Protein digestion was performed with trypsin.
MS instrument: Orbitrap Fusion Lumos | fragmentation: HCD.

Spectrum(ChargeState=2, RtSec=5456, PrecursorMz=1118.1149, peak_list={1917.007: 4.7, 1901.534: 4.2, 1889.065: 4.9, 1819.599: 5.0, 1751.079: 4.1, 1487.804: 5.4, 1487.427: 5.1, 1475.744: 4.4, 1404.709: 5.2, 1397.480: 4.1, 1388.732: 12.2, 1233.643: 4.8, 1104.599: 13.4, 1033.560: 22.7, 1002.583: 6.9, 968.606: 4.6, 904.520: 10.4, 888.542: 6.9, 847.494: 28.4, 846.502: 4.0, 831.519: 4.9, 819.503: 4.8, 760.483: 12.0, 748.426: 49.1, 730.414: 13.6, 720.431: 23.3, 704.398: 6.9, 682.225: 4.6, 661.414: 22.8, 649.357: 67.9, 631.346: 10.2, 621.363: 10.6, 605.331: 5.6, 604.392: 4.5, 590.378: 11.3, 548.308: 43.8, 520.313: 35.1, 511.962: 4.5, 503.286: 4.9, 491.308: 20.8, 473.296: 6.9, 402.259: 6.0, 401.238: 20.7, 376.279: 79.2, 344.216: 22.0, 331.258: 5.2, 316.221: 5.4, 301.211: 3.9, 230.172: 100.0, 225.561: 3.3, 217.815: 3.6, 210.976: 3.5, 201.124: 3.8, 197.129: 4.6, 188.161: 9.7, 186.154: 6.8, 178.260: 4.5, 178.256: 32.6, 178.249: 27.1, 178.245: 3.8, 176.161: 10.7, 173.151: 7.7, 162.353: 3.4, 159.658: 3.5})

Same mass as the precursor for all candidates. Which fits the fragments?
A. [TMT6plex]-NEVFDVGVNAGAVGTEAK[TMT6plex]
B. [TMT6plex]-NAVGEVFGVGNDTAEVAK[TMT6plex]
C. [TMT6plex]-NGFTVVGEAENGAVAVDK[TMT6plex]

C. Matching b and y ions: 3 for A, 3 for B and 22 for C.

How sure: 99%
Explained peaks: y1 at 376.28 | y2 at 491.31 | y3 at 590.38 | y4 at 661.41 | y5 at 760.48 | y6 at 831.52 | y7 at 888.54 | y8 at 1002.58 | y12 at 1388.73 | y13 at 1487.80 | b1 at 344.22 | b2 at 401.24 | b3 at 548.31 | b4 at 649.36 | b5 at 748.43 | b6 at 847.49 | b7 at 904.52 | b8 at 1033.56 | b9 at 1104.60 | b10 at 1233.64 | b12 at 1404.71 | b13 at 1475.74 | y2-H2O at 473.30 | b4-H2O at 631.35 | b5-H2O at 730.41 | a1 at 316.22 | a3 at 520.31 | a4 at 621.36 | a5 at 720.43 | a6 at 819.50 | int(TV) at 201.12 | tag ion at 230.17